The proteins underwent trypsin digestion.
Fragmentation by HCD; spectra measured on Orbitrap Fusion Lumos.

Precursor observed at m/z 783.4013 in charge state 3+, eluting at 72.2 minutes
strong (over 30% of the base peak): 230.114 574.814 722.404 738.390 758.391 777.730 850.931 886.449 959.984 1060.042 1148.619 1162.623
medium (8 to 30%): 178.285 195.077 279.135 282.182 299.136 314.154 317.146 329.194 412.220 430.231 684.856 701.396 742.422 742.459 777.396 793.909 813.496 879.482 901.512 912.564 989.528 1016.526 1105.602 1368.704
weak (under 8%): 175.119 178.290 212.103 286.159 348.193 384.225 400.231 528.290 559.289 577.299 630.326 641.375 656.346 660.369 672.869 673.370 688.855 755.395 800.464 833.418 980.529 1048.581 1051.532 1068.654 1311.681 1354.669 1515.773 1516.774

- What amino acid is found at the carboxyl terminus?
  That is arginine (R).

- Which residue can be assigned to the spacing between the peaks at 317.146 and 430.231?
  Difference 113.085, in line with leucine or isoleucine (L/I) (residue mass 113.084).

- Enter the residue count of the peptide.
  Length: 22 residues.

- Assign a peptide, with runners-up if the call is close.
  TQSLFANAFGYPATHTIQAPGR, secure, 99%

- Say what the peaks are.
    175.119 y1
  212.103 b2-H2O
  230.114 b2
  299.136 b3-H2O
  317.146 b3
  329.194 y3
  348.193 SLF internal
  400.231 y4
  412.220 b4-H2O
  430.231 b4
  528.290 y5
  559.289 b5-H2O
  574.814 y11++
  577.299 b5
  630.326 b6-H2O
  641.375 y6
  656.346 y12++
  684.856 y13++
  742.422 y7
  758.391 y14++
  777.396 prec-H2O+++
  777.730 prec-NH3+++
  793.909 y15++
  833.418 b8
  850.931 y16++
  879.482 y8
  886.449 y17++
  959.984 y18++
  980.529 y9
  1016.526 y19++
  1051.532 y20-NH3++
  1060.042 y20++
  1148.619 y11
  1311.681 y12
  1368.704 y13
  1515.773 y14
  1516.774 y14 M+1

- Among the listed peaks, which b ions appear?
  b2, b3, b4, b5 and b8.

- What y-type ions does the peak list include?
  y1, y3, y4, y5, y6, y7, y8, y9, y11, y12, y13, y14, y15, y16, y17, y18, y19 and y20.

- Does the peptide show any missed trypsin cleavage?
  No missed sites.

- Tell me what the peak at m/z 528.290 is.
  The annotation at m/z 528.290 is y5, which stands for the last 5 residues (QAPGR), charge 1+.